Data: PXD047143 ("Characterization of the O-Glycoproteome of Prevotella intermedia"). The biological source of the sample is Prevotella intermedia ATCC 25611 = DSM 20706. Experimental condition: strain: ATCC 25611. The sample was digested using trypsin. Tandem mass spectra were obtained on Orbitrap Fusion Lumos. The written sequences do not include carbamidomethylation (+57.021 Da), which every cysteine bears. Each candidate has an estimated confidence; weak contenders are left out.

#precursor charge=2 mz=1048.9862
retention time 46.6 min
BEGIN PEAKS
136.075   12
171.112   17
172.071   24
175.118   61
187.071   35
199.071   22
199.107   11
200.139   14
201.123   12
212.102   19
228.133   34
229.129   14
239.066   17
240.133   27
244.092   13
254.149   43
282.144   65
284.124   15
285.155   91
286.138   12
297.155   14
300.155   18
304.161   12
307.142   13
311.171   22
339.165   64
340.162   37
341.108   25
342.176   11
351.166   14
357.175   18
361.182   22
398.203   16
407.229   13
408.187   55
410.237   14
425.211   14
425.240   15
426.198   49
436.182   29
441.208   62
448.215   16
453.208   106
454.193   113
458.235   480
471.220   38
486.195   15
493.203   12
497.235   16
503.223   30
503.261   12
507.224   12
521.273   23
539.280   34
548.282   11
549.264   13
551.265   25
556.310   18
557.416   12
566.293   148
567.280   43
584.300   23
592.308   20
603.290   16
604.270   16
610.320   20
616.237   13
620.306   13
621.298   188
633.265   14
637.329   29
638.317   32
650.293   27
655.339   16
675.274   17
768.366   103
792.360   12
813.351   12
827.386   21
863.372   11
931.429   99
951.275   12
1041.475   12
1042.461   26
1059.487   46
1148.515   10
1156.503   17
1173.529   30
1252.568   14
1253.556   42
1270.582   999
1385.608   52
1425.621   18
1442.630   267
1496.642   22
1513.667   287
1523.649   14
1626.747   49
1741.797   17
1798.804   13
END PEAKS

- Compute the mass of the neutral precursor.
  The neutral mass is 2095.958 Da, from (m/z − 1.00728) × 2.

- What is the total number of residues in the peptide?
  19 residues long.

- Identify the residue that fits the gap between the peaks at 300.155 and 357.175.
  The distance between the peaks is 57.020, which fits the residue mass of glycine (G), 57.021.

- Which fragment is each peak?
  136.075 -> Y immonium | 171.112 -> internal GL | 172.071 -> internal GN | 175.118 -> y1 | 187.071 -> b2 | 200.139 -> internal NL-CO | 212.102 -> internal PN | 228.133 -> internal NL | 244.092 -> internal AGD | 282.144 -> b3-H2O | 284.124 -> internal PGE | 285.155 -> internal LGN | 300.155 -> b3 | 304.161 -> y2 | 339.165 -> b4-H2O | 340.162 -> internal PNQ | 342.176 -> internal GLGN | 357.175 -> b4 | 361.182 -> y3 | 441.208 -> y4-NH3 | 453.208 -> b5-H2O | 454.193 -> b5-NH3 | 458.235 -> y4 | 471.220 -> b5 | 503.223 -> internal PNQY | 556.310 -> a6 | 566.293 -> b6-H2O | 567.280 -> b6-NH3 | 584.300 -> b6 | 603.290 -> y5-H2O | 604.270 -> y5-NH3 | 621.298 -> y5 | 637.329 -> b7-H2O | 638.317 -> b7-NH3 | 650.293 -> internal PNQYF | 655.339 -> b7 | 768.366 -> y6 | 813.351 -> internal PNQYFY | 827.386 -> b9 | 931.429 -> y7 | 1041.475 -> y8-H2O | 1042.461 -> y8-NH3 | 1059.487 -> y8 | 1156.503 -> y9-NH3 | 1173.529 -> y9 | 1252.568 -> y10-H2O | 1253.556 -> y10-NH3 | 1270.582 -> y10 | 1385.608 -> y11 | 1442.630 -> y12 | 1496.642 -> y13-NH3 | 1513.667 -> y13 | 1626.747 -> y14

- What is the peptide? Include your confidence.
  EGLGNLAGDPNQYFYPGER - very high

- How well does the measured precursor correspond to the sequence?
  Taking 1048.9872 as the calculated m/z, the error equals -1.0 ppm.

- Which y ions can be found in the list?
  y1, y2, y3, y4, y5, y6, y7, y8, y9, y10, y11, y12, y13 and y14.